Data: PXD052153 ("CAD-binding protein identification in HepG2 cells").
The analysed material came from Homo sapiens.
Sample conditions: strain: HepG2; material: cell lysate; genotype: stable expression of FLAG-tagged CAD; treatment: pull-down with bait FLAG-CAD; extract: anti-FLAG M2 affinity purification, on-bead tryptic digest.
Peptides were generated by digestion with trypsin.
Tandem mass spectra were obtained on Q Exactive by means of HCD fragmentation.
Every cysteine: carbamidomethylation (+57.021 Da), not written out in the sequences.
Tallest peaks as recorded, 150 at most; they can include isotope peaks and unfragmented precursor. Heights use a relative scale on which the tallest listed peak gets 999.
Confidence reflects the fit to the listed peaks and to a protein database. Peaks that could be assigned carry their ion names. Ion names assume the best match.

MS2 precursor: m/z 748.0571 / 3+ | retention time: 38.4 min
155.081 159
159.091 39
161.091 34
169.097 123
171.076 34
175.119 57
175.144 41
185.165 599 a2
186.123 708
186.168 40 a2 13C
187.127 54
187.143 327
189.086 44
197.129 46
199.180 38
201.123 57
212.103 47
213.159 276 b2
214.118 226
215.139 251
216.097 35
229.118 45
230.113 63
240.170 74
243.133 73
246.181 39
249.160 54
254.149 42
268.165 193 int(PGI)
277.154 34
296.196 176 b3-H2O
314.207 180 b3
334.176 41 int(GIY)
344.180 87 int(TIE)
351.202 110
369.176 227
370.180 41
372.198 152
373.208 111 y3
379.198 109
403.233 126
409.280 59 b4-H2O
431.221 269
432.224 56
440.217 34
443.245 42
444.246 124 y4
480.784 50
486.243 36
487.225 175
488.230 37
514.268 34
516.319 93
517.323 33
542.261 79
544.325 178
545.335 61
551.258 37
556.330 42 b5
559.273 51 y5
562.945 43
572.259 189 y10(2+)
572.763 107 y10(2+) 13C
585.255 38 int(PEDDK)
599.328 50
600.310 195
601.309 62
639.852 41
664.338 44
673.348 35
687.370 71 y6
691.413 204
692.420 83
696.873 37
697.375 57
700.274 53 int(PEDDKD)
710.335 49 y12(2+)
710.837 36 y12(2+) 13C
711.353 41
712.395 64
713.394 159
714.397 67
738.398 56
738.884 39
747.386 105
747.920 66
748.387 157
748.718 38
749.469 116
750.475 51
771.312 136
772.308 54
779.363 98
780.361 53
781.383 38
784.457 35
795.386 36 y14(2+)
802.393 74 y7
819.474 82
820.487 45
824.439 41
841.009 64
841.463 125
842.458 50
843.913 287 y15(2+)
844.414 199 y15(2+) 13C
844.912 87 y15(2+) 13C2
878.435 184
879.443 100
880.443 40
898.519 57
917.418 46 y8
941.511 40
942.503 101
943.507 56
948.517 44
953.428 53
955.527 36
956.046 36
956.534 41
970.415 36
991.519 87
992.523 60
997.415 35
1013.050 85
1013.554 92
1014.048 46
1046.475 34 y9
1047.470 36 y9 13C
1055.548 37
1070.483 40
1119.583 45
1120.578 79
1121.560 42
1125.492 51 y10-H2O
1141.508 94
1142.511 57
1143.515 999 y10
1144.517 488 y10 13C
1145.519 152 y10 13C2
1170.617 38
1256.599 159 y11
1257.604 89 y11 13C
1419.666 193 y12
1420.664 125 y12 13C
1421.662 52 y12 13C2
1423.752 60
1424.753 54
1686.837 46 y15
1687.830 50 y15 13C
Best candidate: VITIEPGIYIPEDDKDAPEK (almost certain, 99%)
Molecular formula: C101H160N22O35
Error: +3.5 ppm
Intensity explained: 39%
Bond coverage: 14 of 19
From protein: Xaa-Pro aminopeptidase 3 (XPNPEP3, Q9NQH7)
Residues: 447-466
Precursor neutral mass: 2241.149 Da
Cleavage: one end was not made by the enzyme